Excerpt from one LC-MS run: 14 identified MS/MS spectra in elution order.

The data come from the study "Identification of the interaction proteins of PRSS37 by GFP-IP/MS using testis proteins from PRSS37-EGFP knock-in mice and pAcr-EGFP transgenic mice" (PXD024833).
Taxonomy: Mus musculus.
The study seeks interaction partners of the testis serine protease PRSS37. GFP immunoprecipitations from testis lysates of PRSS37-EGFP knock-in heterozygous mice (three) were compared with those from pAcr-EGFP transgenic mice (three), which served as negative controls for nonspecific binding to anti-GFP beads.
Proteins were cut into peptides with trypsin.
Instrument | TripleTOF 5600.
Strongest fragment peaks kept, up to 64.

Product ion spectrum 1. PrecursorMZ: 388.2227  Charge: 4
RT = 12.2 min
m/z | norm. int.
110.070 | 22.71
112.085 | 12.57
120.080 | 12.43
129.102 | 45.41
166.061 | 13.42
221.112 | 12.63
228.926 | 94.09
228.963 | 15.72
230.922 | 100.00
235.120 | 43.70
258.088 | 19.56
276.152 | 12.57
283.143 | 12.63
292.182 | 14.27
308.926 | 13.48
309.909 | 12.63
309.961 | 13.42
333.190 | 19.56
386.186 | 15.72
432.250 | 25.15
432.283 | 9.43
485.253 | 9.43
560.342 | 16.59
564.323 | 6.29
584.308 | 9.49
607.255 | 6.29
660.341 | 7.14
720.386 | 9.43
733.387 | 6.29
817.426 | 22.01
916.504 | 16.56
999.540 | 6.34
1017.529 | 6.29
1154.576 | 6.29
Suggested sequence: IGKPHTVPC[Carbamidomethyl]KVTGR
How sure: strong
Competing matches: none in contention
Bonds covered: 7 of 13 | Protein's organism: Mus musculus
Peak labels:
110.070 → imm H
112.085 → imm R-NH3
333.190 → y(3)
386.186 → int(PC[Carbamidomethyl]K)
432.250 → y(4)
485.253 → int(VPC[Carbamidomethyl]K)
560.342 → y(5)
720.386 → y(6)
817.426 → y(7)
916.504 → y(8)
999.540 → y(9)-H2O
1017.529 → y(9)

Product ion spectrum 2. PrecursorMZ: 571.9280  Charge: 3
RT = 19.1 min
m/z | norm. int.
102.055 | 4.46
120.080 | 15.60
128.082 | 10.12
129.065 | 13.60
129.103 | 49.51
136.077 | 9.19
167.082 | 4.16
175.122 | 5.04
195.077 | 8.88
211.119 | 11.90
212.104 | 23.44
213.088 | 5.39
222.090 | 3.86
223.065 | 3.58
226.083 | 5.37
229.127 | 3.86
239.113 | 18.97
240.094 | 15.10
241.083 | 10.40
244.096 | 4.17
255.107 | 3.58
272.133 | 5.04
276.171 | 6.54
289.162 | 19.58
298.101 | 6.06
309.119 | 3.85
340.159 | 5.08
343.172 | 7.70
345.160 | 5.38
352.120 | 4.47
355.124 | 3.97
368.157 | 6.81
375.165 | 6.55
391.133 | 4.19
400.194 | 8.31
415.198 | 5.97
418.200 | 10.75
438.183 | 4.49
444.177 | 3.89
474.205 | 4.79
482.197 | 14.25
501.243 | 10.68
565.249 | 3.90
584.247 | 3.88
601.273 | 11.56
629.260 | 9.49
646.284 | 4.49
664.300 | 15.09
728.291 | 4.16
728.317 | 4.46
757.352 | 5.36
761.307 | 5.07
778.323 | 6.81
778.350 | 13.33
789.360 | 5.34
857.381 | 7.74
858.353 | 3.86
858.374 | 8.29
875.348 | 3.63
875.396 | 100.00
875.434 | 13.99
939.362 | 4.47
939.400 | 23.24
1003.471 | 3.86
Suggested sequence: QQEGGFKPNYM[Oxidation]ENR
How sure: strong
Competing matches: none in contention
Bonds covered: 6 of 13 | Protein's organism: Mus musculus
Peak labels:
102.055 → imm E
120.080 → imm F
136.077 → imm Y
175.122 → y(1)
229.127 → a(2)
239.113 → b(2)-H2O
240.094 → b(2)-NH3
272.133 → y(2)-NH3
289.162 → y(2)
368.157 → b(3)-H2O
375.165 → int(PNY)
400.194 → y(3)-H2O
418.200 → y(3)
482.197 → b(5)-H2O
501.243 → y(4)-CH4SO
565.249 → y(4)
629.260 → b(6)-H2O
728.291 → y(5)
757.352 → b(7)-H2O
778.350 → y(6)-CH4SO
857.381 → parent++
875.396 → y(7)-CH4SO
939.400 → y(7)

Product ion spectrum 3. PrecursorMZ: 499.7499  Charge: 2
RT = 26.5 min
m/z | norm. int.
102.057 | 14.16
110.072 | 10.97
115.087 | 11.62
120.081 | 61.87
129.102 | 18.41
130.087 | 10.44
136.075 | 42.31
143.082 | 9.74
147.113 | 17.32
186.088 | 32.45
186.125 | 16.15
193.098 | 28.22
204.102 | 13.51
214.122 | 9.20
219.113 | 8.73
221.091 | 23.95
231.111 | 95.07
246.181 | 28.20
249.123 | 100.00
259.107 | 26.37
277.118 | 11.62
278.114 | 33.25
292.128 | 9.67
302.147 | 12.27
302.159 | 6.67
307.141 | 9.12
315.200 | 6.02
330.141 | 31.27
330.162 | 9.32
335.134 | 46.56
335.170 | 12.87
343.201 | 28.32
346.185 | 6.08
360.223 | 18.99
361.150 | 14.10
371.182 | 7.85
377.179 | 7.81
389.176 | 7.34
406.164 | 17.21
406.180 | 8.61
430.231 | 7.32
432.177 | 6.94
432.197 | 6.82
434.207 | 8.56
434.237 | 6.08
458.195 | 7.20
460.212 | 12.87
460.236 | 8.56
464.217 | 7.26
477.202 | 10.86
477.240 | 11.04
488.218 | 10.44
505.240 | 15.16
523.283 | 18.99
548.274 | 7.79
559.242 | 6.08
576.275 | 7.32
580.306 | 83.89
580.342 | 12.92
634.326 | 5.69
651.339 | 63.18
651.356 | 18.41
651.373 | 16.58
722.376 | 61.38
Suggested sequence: EFAAGYNVK
How sure: very strong
Competing matches: none in contention
Bonds covered: 7 of 8
Peak labels:
115.087 → int(AA-CO)
120.081 → imm F
129.102 → y(1)-H2O
130.087 → y(1)-NH3
136.075 → imm Y
143.082 → int(AA)
147.113 → y(1)
193.098 → int(GY-CO)
219.113 → int(FA)
221.091 → int(GY)
246.181 → y(2)
249.123 → a(2)
259.107 → b(2)-H2O
277.118 → b(2)
278.114 → int(YN)
292.128 → int(AGY)
330.141 → b(3)-H2O
335.134 → int(GYN)
343.201 → y(3)-NH3
360.223 → y(3)
377.179 → int(YNV)
458.195 → b(5)-H2O
523.283 → y(4)
580.306 → y(5)
634.326 → y(6)-NH3
651.339 → y(6)
722.376 → y(7)

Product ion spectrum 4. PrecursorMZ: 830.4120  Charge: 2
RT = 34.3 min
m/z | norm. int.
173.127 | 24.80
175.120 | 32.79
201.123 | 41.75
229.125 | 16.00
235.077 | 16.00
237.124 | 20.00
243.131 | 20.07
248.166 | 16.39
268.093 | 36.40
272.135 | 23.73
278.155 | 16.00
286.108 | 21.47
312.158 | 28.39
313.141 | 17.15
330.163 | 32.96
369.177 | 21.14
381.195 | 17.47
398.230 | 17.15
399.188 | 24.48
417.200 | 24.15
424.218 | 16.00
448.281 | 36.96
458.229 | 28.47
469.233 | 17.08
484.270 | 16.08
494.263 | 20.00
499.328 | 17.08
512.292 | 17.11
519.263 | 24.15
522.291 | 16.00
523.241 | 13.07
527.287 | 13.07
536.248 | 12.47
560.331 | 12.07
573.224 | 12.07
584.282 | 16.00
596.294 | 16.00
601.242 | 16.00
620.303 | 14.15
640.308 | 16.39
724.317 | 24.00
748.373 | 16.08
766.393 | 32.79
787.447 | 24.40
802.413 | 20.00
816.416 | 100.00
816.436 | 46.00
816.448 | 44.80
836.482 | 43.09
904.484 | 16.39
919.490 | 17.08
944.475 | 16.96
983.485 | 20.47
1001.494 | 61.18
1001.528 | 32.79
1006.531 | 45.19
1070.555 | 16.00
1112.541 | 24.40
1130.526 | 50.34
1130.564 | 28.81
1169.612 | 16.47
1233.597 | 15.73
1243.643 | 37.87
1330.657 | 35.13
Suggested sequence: SLESLEGQPVTTQDR
How sure: very strong
Competing matches: none in contention
Bonds covered: 9 of 14 | Protein's organism: Mus musculus
Peak labels:
173.127 → a(2)
175.120 → y(1)
201.123 → b(2)
272.135 → y(2)-H2O
312.158 → b(3)-H2O
330.163 → b(3)
399.188 → b(4)-H2O
417.200 → b(4)
620.303 → y(5)
816.416 → y(7)
944.475 → y(8)
983.485 → y(9)-H2O
1001.494 → y(9)
1112.541 → y(10)-H2O
1130.526 → y(10)
1243.643 → y(11)
1330.657 → y(12)

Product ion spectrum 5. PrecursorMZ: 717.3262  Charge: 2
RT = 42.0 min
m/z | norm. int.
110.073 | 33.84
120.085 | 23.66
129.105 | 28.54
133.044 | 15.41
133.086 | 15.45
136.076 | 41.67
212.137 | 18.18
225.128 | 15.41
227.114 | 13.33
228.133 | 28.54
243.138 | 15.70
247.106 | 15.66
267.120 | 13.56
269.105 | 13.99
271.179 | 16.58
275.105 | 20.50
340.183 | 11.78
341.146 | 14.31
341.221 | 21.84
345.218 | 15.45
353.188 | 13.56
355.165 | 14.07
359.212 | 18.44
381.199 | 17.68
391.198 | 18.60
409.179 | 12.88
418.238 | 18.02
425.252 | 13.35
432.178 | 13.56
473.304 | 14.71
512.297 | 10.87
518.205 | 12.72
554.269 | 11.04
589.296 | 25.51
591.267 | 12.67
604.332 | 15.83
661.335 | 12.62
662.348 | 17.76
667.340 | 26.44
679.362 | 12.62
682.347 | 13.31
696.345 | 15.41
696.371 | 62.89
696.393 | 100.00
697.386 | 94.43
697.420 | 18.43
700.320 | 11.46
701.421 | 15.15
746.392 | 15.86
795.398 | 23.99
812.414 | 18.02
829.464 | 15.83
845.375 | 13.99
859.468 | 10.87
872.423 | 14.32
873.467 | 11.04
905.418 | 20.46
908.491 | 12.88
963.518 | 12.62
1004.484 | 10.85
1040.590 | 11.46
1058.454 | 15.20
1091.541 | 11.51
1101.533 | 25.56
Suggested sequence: AC[Carbamidomethyl]TPVGC[Carbamidomethyl]VEDLGR
How sure: strong
Competing matches: none in contention
Bonds covered: 5 of 12 | Protein's organism: Mus musculus
Peak labels:
133.044 → imm C(cam)
345.218 → y(3)
589.296 → y(5)
845.375 → b(8)
905.418 → y(8)
1004.484 → y(9)
1101.533 → y(10)

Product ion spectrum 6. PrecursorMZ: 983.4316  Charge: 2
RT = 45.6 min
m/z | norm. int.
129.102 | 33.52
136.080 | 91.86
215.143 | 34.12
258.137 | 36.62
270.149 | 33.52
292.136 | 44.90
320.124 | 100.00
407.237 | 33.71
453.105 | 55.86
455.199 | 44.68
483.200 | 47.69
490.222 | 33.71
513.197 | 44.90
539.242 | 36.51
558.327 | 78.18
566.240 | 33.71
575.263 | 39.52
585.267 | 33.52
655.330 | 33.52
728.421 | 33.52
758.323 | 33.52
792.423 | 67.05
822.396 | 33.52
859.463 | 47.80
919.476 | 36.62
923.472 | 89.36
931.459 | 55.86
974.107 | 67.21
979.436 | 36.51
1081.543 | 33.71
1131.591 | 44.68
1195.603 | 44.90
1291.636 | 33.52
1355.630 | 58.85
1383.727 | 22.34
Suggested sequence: FGDYQC[Carbamidomethyl]NSAMGISQM[Oxidation]LK
How sure: strong
Competing matches: none in contention
Bonds covered: 7 of 16 | Protein's organism: Mus musculus
Peak labels:
129.102 → y(1)-H2O
320.124 → b(3)
407.237 → y(3)
558.327 → y(5)-CH4SO
792.423 → y(7)
923.472 → y(8)
1081.543 → y(10)
1131.591 → y(11)-CH4SO
1195.603 → y(11)
1355.630 → y(12)

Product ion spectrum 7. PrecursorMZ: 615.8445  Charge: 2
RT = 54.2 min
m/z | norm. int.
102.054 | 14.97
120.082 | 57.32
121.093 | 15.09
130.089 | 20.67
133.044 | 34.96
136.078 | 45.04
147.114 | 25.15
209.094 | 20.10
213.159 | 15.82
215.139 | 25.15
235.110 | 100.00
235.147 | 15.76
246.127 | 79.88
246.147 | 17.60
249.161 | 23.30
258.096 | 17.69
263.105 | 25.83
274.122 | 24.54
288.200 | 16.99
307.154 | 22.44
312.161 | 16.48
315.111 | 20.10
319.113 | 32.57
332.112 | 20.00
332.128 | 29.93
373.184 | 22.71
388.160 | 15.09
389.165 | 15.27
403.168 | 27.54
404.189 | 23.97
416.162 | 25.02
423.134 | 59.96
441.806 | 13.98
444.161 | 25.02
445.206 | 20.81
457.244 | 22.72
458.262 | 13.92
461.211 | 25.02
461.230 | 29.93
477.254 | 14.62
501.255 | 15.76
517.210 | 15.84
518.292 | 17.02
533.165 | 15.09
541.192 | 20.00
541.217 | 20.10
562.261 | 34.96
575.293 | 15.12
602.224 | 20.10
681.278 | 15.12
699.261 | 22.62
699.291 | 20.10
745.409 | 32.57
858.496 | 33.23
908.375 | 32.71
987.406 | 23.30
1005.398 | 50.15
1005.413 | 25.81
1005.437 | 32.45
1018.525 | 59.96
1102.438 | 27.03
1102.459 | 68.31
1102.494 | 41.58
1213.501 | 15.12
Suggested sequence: LVC[Carbamidomethyl]LNITEIR
How sure: strong
Competing matches: none in contention
Bonds covered: 5 of 9 | Protein's organism: Mus musculus
Peak labels:
102.054 → imm E
213.159 → b(2)
288.200 → y(2)
373.184 → b(3)
501.255 → y(8)-NH3++
518.292 → y(4)
745.409 → y(6)
858.496 → y(7)
1018.525 → y(8)

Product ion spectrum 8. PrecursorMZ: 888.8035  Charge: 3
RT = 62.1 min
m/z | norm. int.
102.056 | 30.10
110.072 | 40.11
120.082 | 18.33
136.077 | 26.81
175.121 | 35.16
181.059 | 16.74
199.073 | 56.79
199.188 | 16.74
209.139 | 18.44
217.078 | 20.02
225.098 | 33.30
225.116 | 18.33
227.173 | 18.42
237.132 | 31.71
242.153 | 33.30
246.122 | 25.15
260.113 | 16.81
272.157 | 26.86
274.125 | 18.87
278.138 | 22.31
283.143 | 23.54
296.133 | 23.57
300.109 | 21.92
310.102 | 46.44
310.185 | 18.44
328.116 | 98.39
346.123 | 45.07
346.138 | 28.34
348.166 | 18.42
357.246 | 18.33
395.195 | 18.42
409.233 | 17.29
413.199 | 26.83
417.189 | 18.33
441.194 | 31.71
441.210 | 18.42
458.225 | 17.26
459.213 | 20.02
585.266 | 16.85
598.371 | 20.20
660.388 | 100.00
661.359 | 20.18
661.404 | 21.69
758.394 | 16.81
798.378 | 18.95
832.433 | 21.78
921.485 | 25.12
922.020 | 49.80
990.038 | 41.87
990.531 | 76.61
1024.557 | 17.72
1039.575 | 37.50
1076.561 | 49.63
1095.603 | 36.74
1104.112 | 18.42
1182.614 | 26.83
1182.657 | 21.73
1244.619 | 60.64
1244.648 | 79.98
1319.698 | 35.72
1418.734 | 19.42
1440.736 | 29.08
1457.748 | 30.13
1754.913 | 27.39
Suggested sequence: ESELQVHSALLGRPAPFGDVC[Carbamidomethyl]LLR
How sure: strong
Competing matches: none in contention
Bonds covered: 11 of 23 | Protein's organism: Mus musculus
Peak labels:
102.056 → a(1)
110.072 → imm H
120.082 → imm F
175.121 → y(1)
199.073 → b(2)-H2O
217.078 → b(2)
225.098 → int(HS)
242.153 → int(LQ)
328.116 → b(3)-H2O
346.123 → b(3)
441.194 → b(4)-H2O
458.225 → int(SELQ)
459.213 → b(4)
585.266 → int(PAPFGD)
660.388 → y(5)
758.394 → y(6)-NH3
832.433 → y(7)
990.038 → y(18)++
990.531 → y(18)++ iso1
1039.575 → y(19)++
1076.561 → y(9)
1244.648 → y(11)
1440.736 → y(13)-NH3
1457.748 → y(13)

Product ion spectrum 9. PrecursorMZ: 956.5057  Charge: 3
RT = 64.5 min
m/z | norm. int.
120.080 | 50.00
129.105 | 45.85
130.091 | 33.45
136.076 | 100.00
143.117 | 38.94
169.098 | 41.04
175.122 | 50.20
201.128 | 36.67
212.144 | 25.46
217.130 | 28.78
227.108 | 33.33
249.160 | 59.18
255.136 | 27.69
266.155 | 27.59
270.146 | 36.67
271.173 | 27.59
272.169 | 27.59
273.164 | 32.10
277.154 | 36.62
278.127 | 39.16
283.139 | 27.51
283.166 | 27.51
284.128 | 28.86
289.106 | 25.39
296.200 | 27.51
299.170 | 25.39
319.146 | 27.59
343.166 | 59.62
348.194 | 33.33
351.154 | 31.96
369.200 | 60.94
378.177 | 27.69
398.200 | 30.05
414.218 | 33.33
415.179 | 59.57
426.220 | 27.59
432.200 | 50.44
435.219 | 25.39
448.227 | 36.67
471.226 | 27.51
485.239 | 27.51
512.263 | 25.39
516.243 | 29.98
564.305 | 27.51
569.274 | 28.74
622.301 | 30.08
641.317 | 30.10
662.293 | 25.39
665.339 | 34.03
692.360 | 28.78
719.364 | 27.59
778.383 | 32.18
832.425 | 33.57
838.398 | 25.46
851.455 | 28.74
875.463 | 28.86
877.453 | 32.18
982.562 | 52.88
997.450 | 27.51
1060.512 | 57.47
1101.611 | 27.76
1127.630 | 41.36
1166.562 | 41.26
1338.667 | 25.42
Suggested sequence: YLAISETVQEKPAVTIYELSSIPC[Carbamidomethyl]R
How sure: strong
Competing matches: none in contention
Bonds covered: 9 of 24 | Protein's organism: Mus musculus
Peak labels:
136.076 → imm Y
175.122 → y(1)
249.160 → a(2)
277.154 → b(2)
348.194 → b(3)
415.179 → y(3)-NH3
432.200 → y(3)
719.364 → y(6)
778.383 → b(7)
832.425 → y(7)
877.453 → b(8)
1338.667 → y(11)

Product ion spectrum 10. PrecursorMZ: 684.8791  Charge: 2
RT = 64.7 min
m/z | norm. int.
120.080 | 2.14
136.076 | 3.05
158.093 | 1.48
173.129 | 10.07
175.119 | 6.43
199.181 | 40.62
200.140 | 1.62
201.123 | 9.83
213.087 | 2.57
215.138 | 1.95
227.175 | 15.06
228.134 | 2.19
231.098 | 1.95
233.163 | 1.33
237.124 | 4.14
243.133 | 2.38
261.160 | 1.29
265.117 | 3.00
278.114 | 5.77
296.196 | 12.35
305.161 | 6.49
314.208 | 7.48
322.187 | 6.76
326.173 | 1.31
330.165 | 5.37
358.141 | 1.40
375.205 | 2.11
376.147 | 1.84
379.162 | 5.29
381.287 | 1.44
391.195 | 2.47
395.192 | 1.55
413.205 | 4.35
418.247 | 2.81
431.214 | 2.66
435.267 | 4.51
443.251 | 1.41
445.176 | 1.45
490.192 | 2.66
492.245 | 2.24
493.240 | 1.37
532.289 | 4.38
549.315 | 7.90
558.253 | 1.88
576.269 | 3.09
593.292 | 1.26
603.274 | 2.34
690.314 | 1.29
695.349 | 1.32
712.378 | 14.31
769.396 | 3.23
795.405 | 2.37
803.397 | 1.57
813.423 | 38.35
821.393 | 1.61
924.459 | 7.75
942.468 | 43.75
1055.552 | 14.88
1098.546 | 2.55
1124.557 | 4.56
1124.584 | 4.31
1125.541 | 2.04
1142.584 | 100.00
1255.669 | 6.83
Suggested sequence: IISLETYNLFR
How sure: very strong
Competing matches: none in contention
Bonds covered: 10 of 10 | Protein's organism: Mus musculus
Peak labels:
120.080 → imm F
136.076 → imm Y
158.093 → y(1)-NH3
173.129 → int(IS-CO)
175.119 → y(1)
199.181 → a(2)
200.140 → int(NL-CO)
201.123 → int(IS)
213.087 → int(ET-H2O)
215.138 → int(LE-CO)
227.175 → b(2)
228.134 → int(NL)
231.098 → int(ET)
233.163 → int(LF-CO)
237.124 → int(TY-CO)
243.133 → int(LE)
261.160 → int(LF)
265.117 → int(TY)
278.114 → int(YN)
296.196 → b(3)-H2O
305.161 → y(2)-NH3
314.208 → b(3)
322.187 → y(2)
330.165 → int(SLE)
375.205 → int(NLF)
379.162 → int(TYN)
391.195 → int(YNL)
418.247 → y(3)-NH3
431.214 → int(SLET)
435.267 → y(3)
443.251 → int(ISLE)
492.245 → int(TYNL)
532.289 → y(4)-NH3
549.315 → y(4)
695.349 → y(5)-NH3
712.378 → y(5)
813.423 → y(6)
924.459 → y(7)-H2O
942.468 → y(7)
1055.552 → y(8)
1142.584 → y(9)
1255.669 → y(10)

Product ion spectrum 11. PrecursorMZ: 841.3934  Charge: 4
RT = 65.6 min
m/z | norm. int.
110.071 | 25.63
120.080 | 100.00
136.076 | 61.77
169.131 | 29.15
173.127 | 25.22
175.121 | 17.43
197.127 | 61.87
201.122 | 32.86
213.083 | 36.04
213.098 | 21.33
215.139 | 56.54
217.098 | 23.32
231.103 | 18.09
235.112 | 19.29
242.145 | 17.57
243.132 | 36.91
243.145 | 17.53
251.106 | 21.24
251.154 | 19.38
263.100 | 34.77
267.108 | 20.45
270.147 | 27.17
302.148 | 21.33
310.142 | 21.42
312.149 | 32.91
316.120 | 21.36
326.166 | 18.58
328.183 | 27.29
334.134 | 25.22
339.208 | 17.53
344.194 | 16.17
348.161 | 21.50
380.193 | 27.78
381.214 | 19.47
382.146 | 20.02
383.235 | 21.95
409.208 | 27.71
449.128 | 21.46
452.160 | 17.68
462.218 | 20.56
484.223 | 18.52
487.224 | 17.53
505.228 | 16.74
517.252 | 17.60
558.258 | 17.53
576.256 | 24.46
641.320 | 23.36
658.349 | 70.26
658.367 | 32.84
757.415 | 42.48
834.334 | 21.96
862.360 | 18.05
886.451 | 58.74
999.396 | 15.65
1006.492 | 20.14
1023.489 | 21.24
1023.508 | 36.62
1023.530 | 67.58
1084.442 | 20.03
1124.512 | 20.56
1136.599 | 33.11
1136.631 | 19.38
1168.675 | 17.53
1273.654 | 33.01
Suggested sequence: ELFDAPDPVMSYLC[Carbamidomethyl]C[Carbamidomethyl]QYHIHEVPVGTER
How sure: strong
Competing matches: none in contention
Bonds covered: 11 of 27 | Protein's organism: Mus musculus
Peak labels:
110.071 → imm H
120.080 → imm F
136.076 → imm Y
169.131 → int(PV-CO)
175.121 → y(1)
197.127 → int(PV)
215.139 → a(2)
243.132 → b(2)
263.100 → int(FD)
267.108 → int(HE)
326.166 → int(EVP)
380.193 → int(IHE)
409.208 → int(PDPV)
452.160 → int(C[Carbamidomethyl]QY)
505.228 → b(4)
517.252 → int(HIHE)
558.258 → b(5)-H2O
576.256 → b(5)
641.320 → y(6)-NH3
658.349 → y(6)
757.415 → y(7)
886.451 → y(8)
1006.492 → y(9)-NH3
1023.508 → y(9)
1124.512 → y(18)++
1136.599 → y(10)
1273.654 → y(11)

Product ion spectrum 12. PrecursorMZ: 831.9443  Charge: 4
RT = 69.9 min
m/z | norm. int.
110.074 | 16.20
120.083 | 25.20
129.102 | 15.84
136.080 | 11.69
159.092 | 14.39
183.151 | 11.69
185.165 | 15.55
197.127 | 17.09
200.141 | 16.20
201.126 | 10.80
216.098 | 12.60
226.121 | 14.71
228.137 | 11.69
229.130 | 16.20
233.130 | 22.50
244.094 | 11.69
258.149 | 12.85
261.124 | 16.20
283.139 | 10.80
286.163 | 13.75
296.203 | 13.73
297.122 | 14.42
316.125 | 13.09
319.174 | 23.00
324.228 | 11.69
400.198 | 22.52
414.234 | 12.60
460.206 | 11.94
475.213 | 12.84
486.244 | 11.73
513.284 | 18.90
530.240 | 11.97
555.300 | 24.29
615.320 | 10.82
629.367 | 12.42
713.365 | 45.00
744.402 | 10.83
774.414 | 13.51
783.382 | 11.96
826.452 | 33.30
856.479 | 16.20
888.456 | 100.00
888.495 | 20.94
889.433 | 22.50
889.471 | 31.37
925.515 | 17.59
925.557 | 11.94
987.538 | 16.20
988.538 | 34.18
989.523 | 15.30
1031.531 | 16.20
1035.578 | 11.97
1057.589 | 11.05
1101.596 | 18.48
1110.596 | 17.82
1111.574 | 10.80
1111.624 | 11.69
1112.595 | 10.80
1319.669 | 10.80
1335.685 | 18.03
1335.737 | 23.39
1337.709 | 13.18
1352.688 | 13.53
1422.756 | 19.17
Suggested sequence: RNELFLDVLESVNLLM[Oxidation]SPQGQVLSAHVSGR
How sure: strong
Competing matches: none in contention
Bonds covered: 14 of 29 | Protein's organism: Mus musculus
Peak labels:
110.074 → imm H
120.083 → imm F
136.080 → b(2)++
200.141 → int(NL-CO)
201.126 → int(LS)
216.098 → int(NE-CO)
226.121 → int(PQ)
228.137 → int(NL)
244.094 → int(NE)
283.139 → int(PQG)
319.174 → y(3)
400.198 → b(3)
414.234 → int(SVNL)
513.284 → b(4)
555.300 → y(5)
615.320 → b(10)++
713.365 → y(7)
826.452 → y(8)
888.456 → b(7)
889.471 → y(17)-H2O++
925.515 → y(9)
987.538 → b(8)
1035.578 → y(10)-H2O
1110.596 → y(11)
1335.737 → y(13)
1422.756 → y(14)

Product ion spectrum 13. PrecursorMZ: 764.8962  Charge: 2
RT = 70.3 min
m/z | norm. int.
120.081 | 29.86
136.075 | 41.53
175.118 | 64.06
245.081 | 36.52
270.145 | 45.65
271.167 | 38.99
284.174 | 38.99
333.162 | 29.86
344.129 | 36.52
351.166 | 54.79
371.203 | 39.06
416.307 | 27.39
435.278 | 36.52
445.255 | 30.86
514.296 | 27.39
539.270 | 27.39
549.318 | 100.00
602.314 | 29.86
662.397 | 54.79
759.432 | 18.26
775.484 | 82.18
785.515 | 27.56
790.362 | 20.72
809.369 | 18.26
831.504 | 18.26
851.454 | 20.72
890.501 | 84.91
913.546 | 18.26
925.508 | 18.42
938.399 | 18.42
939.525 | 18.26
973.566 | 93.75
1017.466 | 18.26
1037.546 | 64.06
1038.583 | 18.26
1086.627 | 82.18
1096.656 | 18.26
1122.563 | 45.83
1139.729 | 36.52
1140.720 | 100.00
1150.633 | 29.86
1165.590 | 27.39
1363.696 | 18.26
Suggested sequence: ASGYLM[Oxidation]DLINFLR
How sure: very strong
Competing matches: none in contention
Bonds covered: 8 of 12 | Protein's organism: Mus musculus
Peak labels:
120.081 → imm F
136.075 → imm Y
175.118 → y(1)
435.278 → y(3)
549.318 → y(4)
662.397 → y(5)
775.484 → y(6)
890.501 → y(7)
1037.546 → y(8)
1086.627 → y(9)-CH4SO
1150.633 → y(9)

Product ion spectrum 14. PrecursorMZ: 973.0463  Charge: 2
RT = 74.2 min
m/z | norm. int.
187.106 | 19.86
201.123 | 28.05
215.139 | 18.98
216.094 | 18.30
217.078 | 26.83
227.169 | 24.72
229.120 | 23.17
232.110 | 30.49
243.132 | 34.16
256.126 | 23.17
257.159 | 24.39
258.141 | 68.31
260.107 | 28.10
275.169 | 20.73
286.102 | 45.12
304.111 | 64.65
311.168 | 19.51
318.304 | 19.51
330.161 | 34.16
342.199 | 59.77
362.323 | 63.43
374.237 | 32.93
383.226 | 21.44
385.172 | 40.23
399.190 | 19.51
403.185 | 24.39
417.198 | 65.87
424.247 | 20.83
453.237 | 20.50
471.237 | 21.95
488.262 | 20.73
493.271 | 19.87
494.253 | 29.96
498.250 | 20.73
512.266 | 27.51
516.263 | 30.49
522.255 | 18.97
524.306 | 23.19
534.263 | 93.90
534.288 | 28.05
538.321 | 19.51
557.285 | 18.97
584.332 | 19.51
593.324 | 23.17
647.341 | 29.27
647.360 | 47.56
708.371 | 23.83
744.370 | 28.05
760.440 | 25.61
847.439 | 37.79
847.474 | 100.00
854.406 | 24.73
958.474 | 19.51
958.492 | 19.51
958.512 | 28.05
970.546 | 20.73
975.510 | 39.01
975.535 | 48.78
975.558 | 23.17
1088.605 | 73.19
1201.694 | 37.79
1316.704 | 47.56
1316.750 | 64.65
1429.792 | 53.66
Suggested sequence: VSSELLDLLQSLLC[Carbamidomethyl]VQK
How sure: very strong
Competing matches: none in contention
Bonds covered: 13 of 16 | Protein's organism: Mus musculus
Peak labels:
187.106 → b(2)
201.123 → int(SL)
215.139 → int(EL-CO)
232.110 → int(C[Carbamidomethyl]V-CO)
243.132 → int(EL)
256.126 → b(3)-H2O
257.159 → y(2)-H2O
258.141 → y(2)-NH3
260.107 → int(C[Carbamidomethyl]V)
275.169 → y(2)
286.102 → int(SSE-H2O)
304.111 → int(SSE)
330.161 → int(SEL)
342.199 → int(LLD)
374.237 → y(3)
385.172 → b(4)-H2O
403.185 → b(4)
417.198 → int(SSEL)
488.262 → y(8)++
498.250 → b(5)-H2O
516.263 → b(5)
534.263 → y(4)
647.360 → y(5)
744.370 → b(7)
760.440 → y(6)
847.474 → y(7)
958.512 → y(8)-NH3
970.546 → b(9)
975.535 → y(8)
1088.605 → y(9)
1201.694 → y(10)
1316.704 → y(11)
1429.792 → y(12)